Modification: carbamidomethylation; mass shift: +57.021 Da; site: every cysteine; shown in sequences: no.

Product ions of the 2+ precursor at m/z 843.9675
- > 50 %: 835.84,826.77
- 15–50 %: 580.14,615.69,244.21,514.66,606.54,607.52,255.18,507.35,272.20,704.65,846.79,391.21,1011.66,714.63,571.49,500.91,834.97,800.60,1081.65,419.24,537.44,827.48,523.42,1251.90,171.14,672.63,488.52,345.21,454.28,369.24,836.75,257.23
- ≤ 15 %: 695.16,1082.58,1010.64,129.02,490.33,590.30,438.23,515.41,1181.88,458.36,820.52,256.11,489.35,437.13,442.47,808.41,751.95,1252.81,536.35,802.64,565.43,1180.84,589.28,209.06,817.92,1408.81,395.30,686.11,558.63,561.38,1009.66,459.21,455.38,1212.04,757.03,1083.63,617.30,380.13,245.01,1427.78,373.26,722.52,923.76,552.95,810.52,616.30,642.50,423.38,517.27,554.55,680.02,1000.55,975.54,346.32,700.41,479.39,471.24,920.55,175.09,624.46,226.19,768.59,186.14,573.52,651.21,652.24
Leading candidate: QGLHAVASSGHLALTPK (almost certain, 99%)
Mods: none
Elemental formula: C74H123N23O22
Calculated mass: 1685.9213 Da
Explained intensity: 34%
Species: Toxoplasma gondii
Measured neutral mass: 1685.920 Da
Order not fixed by the main ion series: Q1-G2, S9-H11, P16-K17
Ion assignments:
186.14 → b2
226.19 → y2-H2O
244.21 → y2
345.21 → y3
419.24 → b4-NH3
458.36 → y4
479.39 → a5
490.33 → b5-NH3
507.35 → b5
580.14 → b12++
589.28 → b6-NH3
606.54 → b6
615.69 → b13++
624.46 → y6-H2O
642.50 → y6
695.16 → y14++
834.97 → precursor-H2O++
835.84 → precursor-NH3++
923.76 → y9
1010.64 → y10
1081.65 → y11
1082.58 → y11 13C
1180.84 → y12
1251.90 → y13
1252.81 → y13 13C

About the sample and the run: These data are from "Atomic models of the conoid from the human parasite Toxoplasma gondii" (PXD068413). Sample organism: Toxoplasma gondii. Digestion enzyme: trypsin. Spectra from Orbitrap Eclipse. Expect fragment mass errors of up to 0.5 m/z.